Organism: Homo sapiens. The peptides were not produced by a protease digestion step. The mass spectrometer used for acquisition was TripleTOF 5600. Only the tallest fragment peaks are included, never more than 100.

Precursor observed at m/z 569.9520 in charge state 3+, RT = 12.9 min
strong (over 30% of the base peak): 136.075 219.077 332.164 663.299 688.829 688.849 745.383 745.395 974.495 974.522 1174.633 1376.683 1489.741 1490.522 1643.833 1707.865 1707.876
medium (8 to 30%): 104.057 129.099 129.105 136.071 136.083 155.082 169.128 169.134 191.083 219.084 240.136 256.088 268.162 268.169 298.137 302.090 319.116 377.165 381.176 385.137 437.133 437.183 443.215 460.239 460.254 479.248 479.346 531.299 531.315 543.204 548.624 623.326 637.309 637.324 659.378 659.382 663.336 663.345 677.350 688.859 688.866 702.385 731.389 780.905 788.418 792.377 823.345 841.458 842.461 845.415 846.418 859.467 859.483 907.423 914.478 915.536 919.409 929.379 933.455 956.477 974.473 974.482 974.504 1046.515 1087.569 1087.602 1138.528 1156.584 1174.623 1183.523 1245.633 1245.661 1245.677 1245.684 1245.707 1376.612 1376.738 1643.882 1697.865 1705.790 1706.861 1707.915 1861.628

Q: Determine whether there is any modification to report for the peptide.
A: Yes, this peptide has oxidation on M1.

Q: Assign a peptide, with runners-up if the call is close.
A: M(ox)ALMASLDAEKAQGQK, near certain

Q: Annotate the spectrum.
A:
460.25 y4
531.30 y5
659.38 y6
788.42 y7
859.47 y8
974.50 y9
1087.57 y10
1174.62 y11
1245.63 y12
623.33 y12++
1376.68 y13
688.85 y13++
1489.74 y14
745.38 y14++
780.91 y15++
219.08 b2
332.16 b3
688.83 b13++
841.46 y8-H2O
956.48 y9-H2O
1156.58 y11-H2O
155.08 b2-CH4SO
191.08 a2

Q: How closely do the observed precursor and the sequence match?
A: Taking 569.9517 as the calculated m/z, the error equals +0.6 ppm.

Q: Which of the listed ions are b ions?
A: b2, b3 and b13.

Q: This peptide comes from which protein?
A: Bone marrow stromal antigen 2 (BST2, Q10589), residues 96 to 111.